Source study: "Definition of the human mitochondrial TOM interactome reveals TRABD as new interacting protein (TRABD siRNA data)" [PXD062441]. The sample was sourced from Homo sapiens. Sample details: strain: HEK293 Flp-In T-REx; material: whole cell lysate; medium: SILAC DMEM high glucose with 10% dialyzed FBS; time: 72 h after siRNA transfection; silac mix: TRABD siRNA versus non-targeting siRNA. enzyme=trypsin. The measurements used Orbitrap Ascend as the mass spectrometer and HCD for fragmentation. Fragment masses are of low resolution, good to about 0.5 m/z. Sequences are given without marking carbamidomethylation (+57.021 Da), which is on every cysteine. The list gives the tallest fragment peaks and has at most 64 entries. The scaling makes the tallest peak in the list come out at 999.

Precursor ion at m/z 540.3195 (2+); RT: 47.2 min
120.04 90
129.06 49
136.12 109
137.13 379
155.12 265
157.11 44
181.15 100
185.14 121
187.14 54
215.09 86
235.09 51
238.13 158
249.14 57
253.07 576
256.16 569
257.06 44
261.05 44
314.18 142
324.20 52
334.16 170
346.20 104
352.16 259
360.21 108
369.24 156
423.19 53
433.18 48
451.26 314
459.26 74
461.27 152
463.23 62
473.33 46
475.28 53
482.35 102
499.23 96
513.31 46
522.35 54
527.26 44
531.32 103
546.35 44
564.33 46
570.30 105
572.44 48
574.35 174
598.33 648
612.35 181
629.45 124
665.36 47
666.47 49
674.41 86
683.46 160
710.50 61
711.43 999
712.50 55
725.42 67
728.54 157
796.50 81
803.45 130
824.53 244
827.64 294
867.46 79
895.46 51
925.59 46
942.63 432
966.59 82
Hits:
- HDVVFLITK[Label:13C(6)15N(2)] | 99%
Precursor mass error: -2.0 ppm
Backbone bonds with an ion: 8 of 8
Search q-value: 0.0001
Precursor neutral mass: 1078.624 Da
Peaks accounted for: 155.12 [y1] | 256.16 [y2] | 369.24 [y3] | 482.35 [y4] | 629.45 [y5] | 728.54 [y6] | 827.64 [y7] | 942.63 [y8] | 253.07 [b2] | 352.16 [b3] | 451.26 [b4] | 598.33 [b5] | 711.43 [b6] | 824.53 [b7] | 137.13 [y1-H2O] | 238.13 [y2-H2O] | 710.50 [y6-H2O] | 235.09 [b2-H2O] | 334.16 [b3-H2O] | 433.18 [b4-H2O] | 324.20 [a3] | 570.30 [a5] | 683.46 [a6] | 796.50 [a7] | 531.32 [p-H2O^2] | 120.04 [Imm-F] | 712.50 [b6 M+1]